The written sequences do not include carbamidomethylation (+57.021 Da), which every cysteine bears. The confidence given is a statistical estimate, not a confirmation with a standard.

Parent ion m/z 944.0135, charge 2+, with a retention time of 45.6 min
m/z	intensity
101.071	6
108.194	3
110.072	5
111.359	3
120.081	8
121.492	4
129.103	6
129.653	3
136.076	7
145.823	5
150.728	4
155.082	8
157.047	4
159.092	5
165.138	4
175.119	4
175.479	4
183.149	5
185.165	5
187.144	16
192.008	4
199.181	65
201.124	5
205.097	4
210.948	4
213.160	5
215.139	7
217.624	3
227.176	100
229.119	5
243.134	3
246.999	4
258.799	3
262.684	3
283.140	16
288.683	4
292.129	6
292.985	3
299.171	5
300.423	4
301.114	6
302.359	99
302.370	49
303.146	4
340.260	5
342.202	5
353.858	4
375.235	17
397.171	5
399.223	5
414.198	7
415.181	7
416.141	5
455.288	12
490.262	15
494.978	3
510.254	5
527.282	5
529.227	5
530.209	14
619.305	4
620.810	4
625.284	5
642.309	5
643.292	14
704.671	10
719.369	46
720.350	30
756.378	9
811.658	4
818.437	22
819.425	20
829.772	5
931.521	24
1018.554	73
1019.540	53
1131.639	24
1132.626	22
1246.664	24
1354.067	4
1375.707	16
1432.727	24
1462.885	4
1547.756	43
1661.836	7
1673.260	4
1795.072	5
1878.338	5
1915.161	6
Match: ILIDGQ[+0.9840]DISLVTQDSLR
How sure: 0.99
Other possibilities: none in contention
Modified residues: deamidation on Q6; Theoretical neutral mass: 1885.9997 Da; Mass error: +6.8 ppm; Explained intensity: 49%; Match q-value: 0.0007; Order not shown by the fragments: T12-Q13, S15-L16
Annotation: y1+ (175.119); y3+ (375.235); y4+ (490.262); y6+ (719.369); y7+ (818.437); y8+ (931.521); y9+ (1018.554); y10+ (1131.639); y11+ (1246.664); y12+ (1375.707); y13+ (1432.727); y14+ (1547.756); b2+ (227.176); b3+ (340.260); b4+ (455.288); b7+ (756.378); a2+ (199.181); internal-LV-CO (185.165); internal-IS (201.124); internal-LV (213.160); internal-ID (229.119); internal-LID (342.202); internal-LIDG (399.223); internal-IDGQ[+0.9840] (415.181); Imm-Q (101.071)

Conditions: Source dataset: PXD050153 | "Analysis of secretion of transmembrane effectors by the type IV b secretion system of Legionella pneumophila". The biological material was derived from Legionella pneumophila. Proteins were subjected to digestion with trypsin. Instrument: Q Exactive, HCD.